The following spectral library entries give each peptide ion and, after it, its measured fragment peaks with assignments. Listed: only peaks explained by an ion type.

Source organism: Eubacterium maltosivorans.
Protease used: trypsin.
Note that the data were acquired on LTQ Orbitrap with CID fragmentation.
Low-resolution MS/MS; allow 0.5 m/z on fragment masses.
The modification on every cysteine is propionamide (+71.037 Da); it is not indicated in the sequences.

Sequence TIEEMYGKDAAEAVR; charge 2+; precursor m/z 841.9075
616.2 28 y6
731.5 61 y7
833.3 100 p-H2O++
1067.5 20 b9
1079.6 41 y10
1210.7 55 y11
Probability: 99%